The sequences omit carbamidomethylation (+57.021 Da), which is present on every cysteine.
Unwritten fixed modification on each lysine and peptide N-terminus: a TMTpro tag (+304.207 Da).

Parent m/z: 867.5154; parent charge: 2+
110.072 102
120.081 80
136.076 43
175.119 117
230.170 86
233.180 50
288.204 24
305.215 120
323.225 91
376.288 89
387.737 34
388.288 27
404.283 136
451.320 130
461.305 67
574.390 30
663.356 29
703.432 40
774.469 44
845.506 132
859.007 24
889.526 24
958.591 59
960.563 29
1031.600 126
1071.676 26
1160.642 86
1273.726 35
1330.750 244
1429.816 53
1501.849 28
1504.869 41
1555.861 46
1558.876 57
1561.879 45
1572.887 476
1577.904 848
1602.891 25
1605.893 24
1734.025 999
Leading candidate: VGIEAALINFNLR
Estimated probability: 99%
Lower-ranked matches: none in contention
Mods: only the fixed ones; Calculated mass: 1733.0160 Da; Error: +0.1 ppm; Bonds covered: 10 of 12; Protein's organism: Python bivittatus; Precursor neutral mass: 1733.016 Da
Fragment ions:
120.081 imm F
175.119 y1
288.204 y2
305.215 tag ion
376.288 a1
404.283 b1
461.305 b2
574.390 b3
663.356 y5
703.432 b4
774.469 b5
845.506 b6
859.007 precursor-NH3++
889.526 y7
958.591 b7
960.563 y8
1031.600 y9
1071.676 b8
1160.642 y10
1273.726 y11
1330.750 y12
1734.025 precursor

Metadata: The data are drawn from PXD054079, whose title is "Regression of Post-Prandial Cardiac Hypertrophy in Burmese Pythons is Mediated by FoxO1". This sample is of Python bivittatus origin. Peptides were produced with trypsin as the protease. The data come from Q Exactive HF-X. The peak lists were processed by MaxQuant, which moves fragments of known charge to their 1+ m/z.